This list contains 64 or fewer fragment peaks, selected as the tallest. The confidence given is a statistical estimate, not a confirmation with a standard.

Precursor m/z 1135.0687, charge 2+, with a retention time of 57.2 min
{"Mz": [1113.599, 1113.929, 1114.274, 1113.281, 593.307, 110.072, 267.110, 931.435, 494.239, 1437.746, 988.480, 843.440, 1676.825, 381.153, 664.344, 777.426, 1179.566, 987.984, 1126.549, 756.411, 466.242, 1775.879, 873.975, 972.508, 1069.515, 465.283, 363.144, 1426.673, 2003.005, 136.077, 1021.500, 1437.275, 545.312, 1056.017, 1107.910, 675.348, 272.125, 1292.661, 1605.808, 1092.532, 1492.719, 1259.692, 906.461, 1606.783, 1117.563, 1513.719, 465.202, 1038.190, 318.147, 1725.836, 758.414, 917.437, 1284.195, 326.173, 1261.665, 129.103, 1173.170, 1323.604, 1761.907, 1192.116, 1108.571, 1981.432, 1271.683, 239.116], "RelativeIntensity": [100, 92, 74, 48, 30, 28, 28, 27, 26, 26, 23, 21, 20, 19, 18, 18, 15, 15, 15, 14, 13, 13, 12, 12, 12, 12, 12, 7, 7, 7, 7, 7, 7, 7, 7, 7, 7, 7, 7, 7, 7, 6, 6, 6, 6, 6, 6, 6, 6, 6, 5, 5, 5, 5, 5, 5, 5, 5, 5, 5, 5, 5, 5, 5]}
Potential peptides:
  HENIVALEDIYESPNHLYL (prob. 0.99)
PTMs: none | Elemental formula: C103H153N25O33 | Calculated monoisotopic mass: 2268.1063 Da | Cleavages seen: 14 of 18 | Source protein: Calcium/calmodulin-dependent protein kinase type 1D (CAMK1D, Q8IU85) | Position in protein: 78-96 | Protein's organism: Homo sapiens | Precursor neutral mass: 2268.123 Da | Order taken from the database: H1-E2, I10-E12, P14-N15
Matched peaks: immonium H = 110.072 | immonium Y = 136.077 | a2 = 239.116 | b2 = 267.110 | b3-H2O = 363.144 | b3 = 381.153 | a4 = 466.242 | b4 = 494.239 | y4 = 545.312 | b5 = 593.307 | b6 = 664.344 | y6 = 756.411 | b7 = 777.426 | y7 = 843.440 | b8 = 906.461 | b16^2 = 931.435 | b17^2 = 987.984 | b17^2+i = 988.480 | b9 = 1021.500 | b18^2 = 1069.515 | b10-NH3 = 1117.563 | precursor-NH3^2 = 1126.549 | b12 = 1426.673 | y12 = 1492.719 | b13 = 1513.719 | y13 = 1605.808 | y14 = 1676.825 | y15 = 1775.879 | y17 = 2003.005

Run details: Sample species: Homo sapiens. MS/MS fragmentation: HCD.